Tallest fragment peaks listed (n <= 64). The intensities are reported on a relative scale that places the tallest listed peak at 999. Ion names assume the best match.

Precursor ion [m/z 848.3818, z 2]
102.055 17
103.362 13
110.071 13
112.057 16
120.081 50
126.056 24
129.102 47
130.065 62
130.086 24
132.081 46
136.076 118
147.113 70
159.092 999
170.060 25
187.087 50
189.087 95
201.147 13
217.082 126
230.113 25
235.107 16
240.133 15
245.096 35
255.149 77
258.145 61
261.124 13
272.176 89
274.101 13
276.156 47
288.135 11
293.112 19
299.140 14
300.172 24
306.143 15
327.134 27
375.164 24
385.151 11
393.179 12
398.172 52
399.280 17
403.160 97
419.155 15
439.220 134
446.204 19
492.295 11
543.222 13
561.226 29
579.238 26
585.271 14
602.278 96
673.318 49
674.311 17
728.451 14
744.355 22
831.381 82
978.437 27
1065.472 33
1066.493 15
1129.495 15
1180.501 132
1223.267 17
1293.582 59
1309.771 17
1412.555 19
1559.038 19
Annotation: 147.113 is y1 +K; 276.156 is y2 +E; 439.220 is y3 +Y; 602.278 is y4 +Y; 673.318 is y5 +A; 744.355 is y6 +A; 831.381 is y7 +S; 1065.472 is y9 +SF; 1180.501 is y10 +D; 1293.582 is y11 +I; 217.082 is b2 +SE; 403.160 is b3 +W; 129.102 is y1-H2O; 130.086 is y1-NH3; 258.145 is y2-H2O; 385.151 is b3-H2O; 189.087 is a2; 375.164 is a3; 230.113 is int(SAA); 235.107 is int(SF); 272.176 is int(WI-CO); 288.135 is int(FSA-H2O); 293.112 is int(YE); 299.140 is int(YY-CO); 300.172 is int(WI); 306.143 is int(FSA); 327.134 is int(YY); 398.172 is int(AYY); 102.055 is imm(E); 120.081 is imm(F); 136.076 is imm(Y); 159.092 is imm(W)
Candidate sequences: {"SEWIDSFSAAYYEK": "99%"}
Modified residues: none; Elemental formula: C79H106N16O26; Precursor error: +1.5 ppm; Matched intensity: 79%; Bond coverage: 11 of 13; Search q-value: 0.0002; Observed mass: 1694.749 Da

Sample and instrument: Experimental condition: organism: Treponema pedis; material: cell pellet. Cleavage enzyme: trypsin. Spectrometer: Q Exactive.